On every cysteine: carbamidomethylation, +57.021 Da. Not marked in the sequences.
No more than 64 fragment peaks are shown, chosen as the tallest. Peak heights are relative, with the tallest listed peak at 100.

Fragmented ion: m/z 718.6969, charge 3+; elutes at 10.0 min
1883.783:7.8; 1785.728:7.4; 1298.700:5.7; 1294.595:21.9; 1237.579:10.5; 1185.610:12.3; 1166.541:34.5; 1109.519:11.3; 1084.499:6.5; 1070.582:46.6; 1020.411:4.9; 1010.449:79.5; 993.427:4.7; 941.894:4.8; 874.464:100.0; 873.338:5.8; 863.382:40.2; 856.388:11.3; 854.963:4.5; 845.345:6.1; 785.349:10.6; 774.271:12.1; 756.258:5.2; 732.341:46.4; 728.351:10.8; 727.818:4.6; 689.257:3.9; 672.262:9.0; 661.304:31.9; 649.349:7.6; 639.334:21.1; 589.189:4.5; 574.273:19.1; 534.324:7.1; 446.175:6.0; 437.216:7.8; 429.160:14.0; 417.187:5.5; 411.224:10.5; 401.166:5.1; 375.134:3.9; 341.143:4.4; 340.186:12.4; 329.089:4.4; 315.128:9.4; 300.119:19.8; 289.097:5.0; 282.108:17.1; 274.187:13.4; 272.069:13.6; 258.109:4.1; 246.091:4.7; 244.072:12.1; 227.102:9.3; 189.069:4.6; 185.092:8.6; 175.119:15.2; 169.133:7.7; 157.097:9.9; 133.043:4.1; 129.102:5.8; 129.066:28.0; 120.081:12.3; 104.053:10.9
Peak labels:
mz,ion
534.324,y5+
649.349,y6+
874.464,y8+
1070.582,y10+
1185.610,y11+
1298.700,y12+
854.963,y16++
189.069,b2+
246.091,b3+
375.134,b4+
446.175,b5+
672.262,b7+
785.349,b8+
856.388,b9+
1084.499,b11+
129.102,y1-H2O+
258.109,GEA internal
315.128,QDA internal
340.186,PEL internal
341.143,PQD internal
411.224,APEL internal
639.334,PELALD internal
104.053,imm. M
Leading candidate: MGGEAPELALDPVPQDASTKK, 0.99
Modifications: none | Formula: C92H152N24O33S | Error: +0.7 ppm | Bond coverage: 12 of 20 | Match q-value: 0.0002 | Neutral mass: 2153.069 Da | Residues whose order the peaks leave open: M1-G2, P6-E7, P12-V13, P14-Q15, A17-K21

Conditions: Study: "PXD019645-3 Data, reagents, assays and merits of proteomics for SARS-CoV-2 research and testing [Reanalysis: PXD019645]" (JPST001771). Recorded for this sample: material: cells. Enzyme: trypsin. Instrument for these spectra: Orbitrap Fusion Lumos.